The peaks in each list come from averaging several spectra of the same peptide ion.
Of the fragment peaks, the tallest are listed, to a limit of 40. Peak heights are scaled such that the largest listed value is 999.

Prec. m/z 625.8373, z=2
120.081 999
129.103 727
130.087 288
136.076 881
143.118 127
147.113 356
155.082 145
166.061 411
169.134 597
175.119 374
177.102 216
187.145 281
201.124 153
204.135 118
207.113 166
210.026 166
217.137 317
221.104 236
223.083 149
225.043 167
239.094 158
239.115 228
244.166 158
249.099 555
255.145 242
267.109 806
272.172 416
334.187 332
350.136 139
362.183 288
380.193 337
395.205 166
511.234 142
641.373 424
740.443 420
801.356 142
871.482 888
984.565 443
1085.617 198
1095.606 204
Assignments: y1 at 175.119, y2 at 272.172, y6 at 641.373, y7 at 740.443, y8 at 871.482, y9 at 984.565, y10 at 1085.617, b1 at 166.061, b2 at 267.109, b3 at 380.193, b4 at 511.234, y2-NH3 at 255.145, b2-H2O at 249.099, b3-H2O at 362.183, a2 at 239.115
Proposed sequence: [Formyl]-HTIMVANLAPR (confidence 99%)
Monoisotopic mass: 1249.6601 Da
Intensity explained: 46%
Cleavages seen: 7 of 10
Protein: Methionine--tRNA ligase (metG, P00959)
Taxon: Escherichia coli

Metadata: Species: Escherichia coli. MS2 fragmentation method: HCD.